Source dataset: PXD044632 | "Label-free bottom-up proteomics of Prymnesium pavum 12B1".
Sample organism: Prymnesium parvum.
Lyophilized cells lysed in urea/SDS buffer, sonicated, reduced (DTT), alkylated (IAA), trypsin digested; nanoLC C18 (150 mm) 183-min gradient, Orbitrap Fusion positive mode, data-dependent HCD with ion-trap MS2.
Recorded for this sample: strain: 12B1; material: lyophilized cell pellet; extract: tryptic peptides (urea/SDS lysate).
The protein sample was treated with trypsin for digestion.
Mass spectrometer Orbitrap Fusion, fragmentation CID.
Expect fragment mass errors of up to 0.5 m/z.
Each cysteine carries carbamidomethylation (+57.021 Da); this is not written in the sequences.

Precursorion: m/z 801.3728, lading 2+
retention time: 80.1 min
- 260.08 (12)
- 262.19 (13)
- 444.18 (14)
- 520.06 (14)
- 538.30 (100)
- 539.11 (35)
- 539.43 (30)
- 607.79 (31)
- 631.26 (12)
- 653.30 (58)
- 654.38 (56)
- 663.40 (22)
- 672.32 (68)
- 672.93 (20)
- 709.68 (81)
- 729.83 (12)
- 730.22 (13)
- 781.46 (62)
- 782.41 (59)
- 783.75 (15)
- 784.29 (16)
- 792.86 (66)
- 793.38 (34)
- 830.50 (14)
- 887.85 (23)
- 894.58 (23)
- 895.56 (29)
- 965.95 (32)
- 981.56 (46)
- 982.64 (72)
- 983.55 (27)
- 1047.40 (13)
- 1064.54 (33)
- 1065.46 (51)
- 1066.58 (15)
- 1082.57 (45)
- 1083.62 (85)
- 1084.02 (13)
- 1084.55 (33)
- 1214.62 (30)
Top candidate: SGDEMTSLKDYISR
Reliability: 99%
Precursor error: -5.8 ppm; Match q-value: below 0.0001; Order taken from the database: S1-G2, E4-M5, Y11-I12, S13-R14
Assigned peaks: 262.19 [y2] | 538.30 [y4] | 653.30 [y5] | 781.46 [y6] | 894.58 [y7] | 981.56 [y8] | 1082.57 [y9] | 672.32 [y11²⁺] | 729.83 [y12²⁺] | 260.08 [b3] | 520.06 [b5] | 1064.54 [b10] | 1047.40 [b10-NH3] | 792.86 [prec-H2O²⁺] | 539.11 [y4+i]